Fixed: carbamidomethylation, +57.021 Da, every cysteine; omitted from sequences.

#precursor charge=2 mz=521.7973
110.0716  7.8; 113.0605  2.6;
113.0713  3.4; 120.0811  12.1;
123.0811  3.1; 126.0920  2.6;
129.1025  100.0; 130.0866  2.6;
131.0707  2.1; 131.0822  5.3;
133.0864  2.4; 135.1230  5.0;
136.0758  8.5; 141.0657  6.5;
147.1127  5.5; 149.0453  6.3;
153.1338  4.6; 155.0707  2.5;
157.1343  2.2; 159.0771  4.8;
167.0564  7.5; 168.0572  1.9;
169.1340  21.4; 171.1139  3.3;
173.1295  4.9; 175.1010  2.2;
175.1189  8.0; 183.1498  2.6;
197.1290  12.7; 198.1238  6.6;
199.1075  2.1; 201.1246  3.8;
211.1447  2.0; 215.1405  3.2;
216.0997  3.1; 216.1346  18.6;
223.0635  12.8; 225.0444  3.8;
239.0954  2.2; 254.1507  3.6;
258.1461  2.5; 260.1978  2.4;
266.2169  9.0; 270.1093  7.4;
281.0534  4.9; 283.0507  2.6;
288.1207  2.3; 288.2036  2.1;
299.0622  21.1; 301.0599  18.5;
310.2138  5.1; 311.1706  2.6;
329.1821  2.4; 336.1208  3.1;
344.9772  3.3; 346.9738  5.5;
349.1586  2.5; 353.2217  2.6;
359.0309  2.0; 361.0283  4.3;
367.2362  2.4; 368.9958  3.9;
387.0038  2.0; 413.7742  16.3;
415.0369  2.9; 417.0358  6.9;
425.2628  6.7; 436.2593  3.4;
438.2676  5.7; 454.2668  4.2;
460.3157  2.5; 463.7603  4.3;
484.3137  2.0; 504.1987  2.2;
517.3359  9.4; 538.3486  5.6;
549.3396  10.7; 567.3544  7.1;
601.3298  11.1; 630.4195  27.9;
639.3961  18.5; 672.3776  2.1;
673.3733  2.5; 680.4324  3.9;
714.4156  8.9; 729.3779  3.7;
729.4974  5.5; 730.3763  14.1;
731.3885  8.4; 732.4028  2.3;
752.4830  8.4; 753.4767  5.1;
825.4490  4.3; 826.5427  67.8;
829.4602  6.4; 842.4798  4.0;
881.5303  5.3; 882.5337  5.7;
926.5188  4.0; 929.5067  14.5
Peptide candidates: {"ISQLYGDLK[Label:13C(6)]": "very likely, 90%"}
PTMs: a heavy SILAC label on K9 | Elemental formula: C41[13C]6H77N11O15 | Calculated monoisotopic mass: 1041.5802 Da | Error: -0.1 ppm | Bond coverage: 7 of 8 | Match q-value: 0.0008 | Precursor neutral mass: 1041.580 Da | Residues the ladder does not order: G6-D7
Assignments: 153.13 [y1]; 266.22 [y2]; 438.27 [y4]; 601.33 [y5]; 714.42 [y6]; 842.48 [y7]; 929.51 [y8]; 201.12 [b2]; 329.18 [b3]; 135.12 [y1-H2O]; 825.45 [y7-NH3]; 311.17 [b3-H2O]; 173.13 [a2]; 136.08 [imm. Y]

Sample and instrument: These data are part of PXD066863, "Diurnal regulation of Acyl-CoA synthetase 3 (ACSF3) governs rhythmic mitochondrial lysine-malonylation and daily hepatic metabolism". This sample is of Mus musculus origin. Experimental condition: material: liver; genotype: Acsf3 knockdown (sh-Acsf3); time: 21 hour; extract: anti-malonyl-lysine antibody enrichment; spike-in: heavy SILAC liver reference mix. Protease used: trypsin. Mass spectrometer: Orbitrap Exploris 480. Fragmentation method: HCD.